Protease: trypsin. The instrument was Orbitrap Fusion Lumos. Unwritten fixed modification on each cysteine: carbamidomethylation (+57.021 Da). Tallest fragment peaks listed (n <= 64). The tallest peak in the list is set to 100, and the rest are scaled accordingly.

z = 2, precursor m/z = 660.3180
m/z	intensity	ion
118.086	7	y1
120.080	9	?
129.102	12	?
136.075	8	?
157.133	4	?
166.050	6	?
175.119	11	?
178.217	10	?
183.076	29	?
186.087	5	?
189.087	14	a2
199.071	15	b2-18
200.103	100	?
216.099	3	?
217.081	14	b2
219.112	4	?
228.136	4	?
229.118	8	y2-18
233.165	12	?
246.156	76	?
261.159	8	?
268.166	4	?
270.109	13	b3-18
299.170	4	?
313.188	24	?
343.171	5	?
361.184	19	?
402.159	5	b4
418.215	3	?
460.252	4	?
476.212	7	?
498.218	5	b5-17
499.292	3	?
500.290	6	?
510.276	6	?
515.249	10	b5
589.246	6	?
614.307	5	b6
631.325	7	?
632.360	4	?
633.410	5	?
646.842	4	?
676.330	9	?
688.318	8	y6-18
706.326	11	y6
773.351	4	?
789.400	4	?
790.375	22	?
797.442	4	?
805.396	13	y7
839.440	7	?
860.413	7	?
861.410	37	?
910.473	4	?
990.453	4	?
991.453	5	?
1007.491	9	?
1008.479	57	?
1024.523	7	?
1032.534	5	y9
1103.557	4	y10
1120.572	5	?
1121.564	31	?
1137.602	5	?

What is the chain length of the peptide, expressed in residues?
It contains 12 residues.

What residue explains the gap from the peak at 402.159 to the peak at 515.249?
Between the peaks lies a gap of 113.090, matching leucine or isoleucine (L/I), for which the residue mass is 113.084.

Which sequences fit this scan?
DTANLVKEDSEV (prob. 99%)

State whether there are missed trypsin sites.
Number missed: 1, directly after K7.

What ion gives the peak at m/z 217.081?
The ion at m/z 217.081 is b2, corresponding to the first 2 residues (DT), charge 1+.

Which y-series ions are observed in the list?
y1, y6, y7, y9 and y10.

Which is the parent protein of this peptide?
Low-density lipoprotein receptor-related protein 2 (LRP2, P98164), residues 4644 to 4655.